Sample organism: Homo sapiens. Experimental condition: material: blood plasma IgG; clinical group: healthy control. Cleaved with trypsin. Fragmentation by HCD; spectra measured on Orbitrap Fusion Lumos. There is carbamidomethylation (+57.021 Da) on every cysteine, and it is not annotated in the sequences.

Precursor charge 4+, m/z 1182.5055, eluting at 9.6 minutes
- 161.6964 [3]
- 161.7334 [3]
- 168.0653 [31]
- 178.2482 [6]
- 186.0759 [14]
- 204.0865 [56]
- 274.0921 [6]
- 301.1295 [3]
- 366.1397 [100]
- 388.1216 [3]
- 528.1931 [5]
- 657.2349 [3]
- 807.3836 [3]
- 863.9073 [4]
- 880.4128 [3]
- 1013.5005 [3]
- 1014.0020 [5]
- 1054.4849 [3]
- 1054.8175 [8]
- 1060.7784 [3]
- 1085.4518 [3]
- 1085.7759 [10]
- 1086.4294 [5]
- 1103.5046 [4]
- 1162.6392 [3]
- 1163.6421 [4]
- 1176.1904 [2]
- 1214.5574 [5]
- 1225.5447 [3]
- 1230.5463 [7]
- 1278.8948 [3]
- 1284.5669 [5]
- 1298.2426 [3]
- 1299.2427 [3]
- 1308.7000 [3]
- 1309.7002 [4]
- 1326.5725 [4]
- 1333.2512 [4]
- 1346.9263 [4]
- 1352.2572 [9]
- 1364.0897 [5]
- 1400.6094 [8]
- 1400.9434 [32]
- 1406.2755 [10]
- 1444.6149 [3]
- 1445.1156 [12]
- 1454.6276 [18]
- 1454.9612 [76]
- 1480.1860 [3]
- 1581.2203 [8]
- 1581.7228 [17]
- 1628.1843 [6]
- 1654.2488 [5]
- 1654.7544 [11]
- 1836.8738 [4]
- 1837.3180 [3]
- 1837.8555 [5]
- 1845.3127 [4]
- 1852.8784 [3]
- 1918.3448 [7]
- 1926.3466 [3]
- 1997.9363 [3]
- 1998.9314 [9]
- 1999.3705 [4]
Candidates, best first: no reliable match
Observed mass: 4725.993 Da